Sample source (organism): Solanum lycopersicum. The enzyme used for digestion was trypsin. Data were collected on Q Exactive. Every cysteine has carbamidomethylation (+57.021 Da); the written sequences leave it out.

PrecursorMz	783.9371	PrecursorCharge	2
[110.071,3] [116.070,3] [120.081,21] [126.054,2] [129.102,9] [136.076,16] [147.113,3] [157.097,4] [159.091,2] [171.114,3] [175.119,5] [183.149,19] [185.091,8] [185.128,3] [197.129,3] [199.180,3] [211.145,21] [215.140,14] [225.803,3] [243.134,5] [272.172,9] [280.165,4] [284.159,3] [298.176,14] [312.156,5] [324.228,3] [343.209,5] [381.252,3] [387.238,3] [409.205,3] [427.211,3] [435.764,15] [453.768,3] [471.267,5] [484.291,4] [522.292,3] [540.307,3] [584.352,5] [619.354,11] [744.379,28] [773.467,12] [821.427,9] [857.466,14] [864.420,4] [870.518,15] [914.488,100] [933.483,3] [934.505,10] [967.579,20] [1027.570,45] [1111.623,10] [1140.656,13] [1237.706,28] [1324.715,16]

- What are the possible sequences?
  EISPLLGLCIQAPR - 99%

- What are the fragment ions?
  int. SP-CO 157.097
int. LG 171.114
y1 175.119
int. PL-CO 183.149
int. SP 185.091
int. PL 211.145
a2 215.140
b2 243.134
y2 272.172
int. ISP-H2O 280.165
int. ISP 298.176
b3-H2O 312.156
int. PLL 324.228
y3 343.209
int. PLLG 381.252
b4-H2O 409.205
y4 471.267
b5-H2O 522.292
b5 540.307
y5 584.352
y11++ 619.354
y6 744.379
y7 857.466
y8 914.488
y9 1027.570
y10 1140.656
y11 1237.706

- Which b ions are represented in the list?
  b2 and b5.

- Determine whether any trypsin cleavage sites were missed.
  Zero missed sites.